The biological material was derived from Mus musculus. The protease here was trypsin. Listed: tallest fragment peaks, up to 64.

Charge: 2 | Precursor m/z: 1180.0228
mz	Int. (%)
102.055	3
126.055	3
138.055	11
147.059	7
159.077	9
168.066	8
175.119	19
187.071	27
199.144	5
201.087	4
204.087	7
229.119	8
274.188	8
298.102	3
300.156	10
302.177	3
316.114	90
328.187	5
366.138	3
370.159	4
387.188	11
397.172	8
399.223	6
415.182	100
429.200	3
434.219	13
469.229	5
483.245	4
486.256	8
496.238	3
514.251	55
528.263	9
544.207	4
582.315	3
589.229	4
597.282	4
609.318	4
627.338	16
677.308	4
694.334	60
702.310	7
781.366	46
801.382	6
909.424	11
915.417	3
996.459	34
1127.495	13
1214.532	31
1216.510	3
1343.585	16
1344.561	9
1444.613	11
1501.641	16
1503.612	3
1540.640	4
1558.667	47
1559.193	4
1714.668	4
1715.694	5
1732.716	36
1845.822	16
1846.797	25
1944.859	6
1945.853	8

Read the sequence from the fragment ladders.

The precursor's neutral mass is 2358.031 Da, given m/z 1180.0228 and charge 2+.

y series (read from the C-terminus; start 19.018, water plus a proton):
y1 175.119: +156.101 = R
y2 274.188: +99.069 = V
y3 434.219: +160.031 = C(+57.02)
y4 597.282: +163.063 = Y
y5 694.334: +97.052 = P
y6 781.366: +87.032 = S
y7 909.424: +128.058 = Q
y8 996.459: +87.035 = S
y9 1127.495: +131.036 = M
y10 1214.532: +87.037 = S
y11 1343.585: +129.053 = E
y13 1501.641: +158.056 = a gap, perhaps A + S, or G + T
y14 1558.667: +57.026 = G
y(n) 1732.716: +174.049 = possibly S + S
y(n) 1944.859: +212.143 = a gap, perhaps L/I + V
Remainder from the last y ion to MH+: 414.18 = a gap that this step does not resolve

For the b series, read from the N-terminus and start from a proton (1.007):
b(n) 187.071: +186.064 = a gap, perhaps W, or A + D, or E + G
b(n) 316.114: +129.043 = E
b(n) 415.182: +99.068 = V
b(n) 514.251: +99.069 = V
b(n) 627.338: +113.087 = L/I
b(n) 801.382: +174.044 = a gap that this step does not resolve
b(n) 915.417: +114.035 = possibly N, or G + G

Across the two ladders, b 915.417 to the complement of y 1501.641: 57.01 = G
Across the two ladders, b 915.417 to the complement of y 1343.585: 101.04 = T

The steps fix <186.064>EVVL<174.044>GGTESMSQSPYC[+57.0215]VR, where a mass stands for residues that they leave open. Each L may be isoleucine.

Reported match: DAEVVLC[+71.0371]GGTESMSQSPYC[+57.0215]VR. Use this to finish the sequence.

- DA: calculated 186.064, observed 186.064
- C[+71.0371]: calculated 174.046, observed 174.044
Whole peptide: calculated 2358.029 Da, measured 2358.031.

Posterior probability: 0.90
Peak identities:
175.119	y1
274.188	y2
434.219	y3
597.282	y4
694.334	y5
781.366	y6
909.424	y7
996.459	y8
1127.495	y9
1214.532	y10
1343.585	y11
1444.613	y12
1501.641	y13
1558.667	y14
1732.716	y15
1944.859	y17
187.071	b2
316.114	b3
415.182	b4
514.251	b5
627.338	b6
801.382	b7
915.417	b9
677.308	y5-NH3
1540.640	y14-H2O
1715.694	y15-NH3
298.102	b3-H2O
397.172	b4-H2O
496.238	b5-H2O
609.318	b6-H2O
159.077	a2
387.188	a4
486.256	a5
199.144	int. VV
201.087	int. AE
229.119	int. EV
300.156	int. AEV
328.187	int. EVV
399.223	int. AEVV
102.055	imm(E)
1945.853	y17+i